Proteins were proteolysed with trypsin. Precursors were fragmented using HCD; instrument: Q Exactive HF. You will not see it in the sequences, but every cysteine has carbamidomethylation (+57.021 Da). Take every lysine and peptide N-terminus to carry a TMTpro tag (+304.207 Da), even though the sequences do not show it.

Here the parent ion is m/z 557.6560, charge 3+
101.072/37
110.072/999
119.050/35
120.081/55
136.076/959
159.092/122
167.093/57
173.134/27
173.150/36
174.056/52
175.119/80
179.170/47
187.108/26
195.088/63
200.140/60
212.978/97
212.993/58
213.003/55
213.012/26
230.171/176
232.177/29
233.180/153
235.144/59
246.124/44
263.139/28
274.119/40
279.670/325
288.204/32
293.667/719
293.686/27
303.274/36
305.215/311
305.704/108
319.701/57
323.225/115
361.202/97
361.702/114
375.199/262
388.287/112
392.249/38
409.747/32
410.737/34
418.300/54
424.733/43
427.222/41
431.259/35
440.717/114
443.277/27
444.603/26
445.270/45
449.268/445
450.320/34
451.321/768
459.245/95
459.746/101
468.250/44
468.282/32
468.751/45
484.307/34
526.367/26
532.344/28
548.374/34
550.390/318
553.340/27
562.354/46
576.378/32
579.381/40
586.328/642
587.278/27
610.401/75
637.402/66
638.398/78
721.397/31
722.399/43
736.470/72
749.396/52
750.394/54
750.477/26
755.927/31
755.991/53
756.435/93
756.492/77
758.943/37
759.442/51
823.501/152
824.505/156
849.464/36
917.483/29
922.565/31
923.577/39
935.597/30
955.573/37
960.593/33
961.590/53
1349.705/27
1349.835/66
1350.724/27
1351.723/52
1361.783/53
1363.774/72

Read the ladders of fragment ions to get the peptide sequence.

The precursor's neutral mass is 1669.946 Da, given m/z 557.6560 and charge 3+.

Series: y; read from: C-terminus; start: water plus a proton (19.018):
y1 451.321: +432.303 = K(+304.21)
y2 550.390: +99.069 = V
y3 736.470: +186.080 = W
y4 823.501: +87.031 = S
y5 922.565: +99.064 = V
From the last y ion to the intact peptide (MH+): 748.39 = a stretch that the mass alone does not identify

b ions: N-terminus first, starting mass one proton (1.007):
b1 392.249: +391.242 = S with the terminal +304.21
b2 449.268: +57.019 = G
b3 586.328: +137.060 = H
b4 749.396: +163.068 = Y

Matched to SGHYVSWVK, 1669.944 Da calc.

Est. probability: 99%
Peak assignments:
110.072	immonium H
136.076	immonium Y
159.092	immonium W
167.093	internal-GH-28
187.108	internal-VS
195.088	internal-GH
235.144	internal-YV-28
246.124	internal-SW-28
263.139	internal-YV
274.119	internal-SW
293.667	b3^2+
305.215	cleaved tag
375.199	b4^2+
392.249	b1
424.733	b5^2+
431.259	b2-18
449.268	b2
451.321	y1
459.245	b6-18^2+
459.746	b6-18^2+ isotope
468.250	b6^2+
468.751	b6^2+ isotope
550.390	y2
586.328	b3
721.397	a4
736.470	y3
749.396	b4
823.501	y4
824.505	y4 isotope
917.483	b6-18
922.565	y5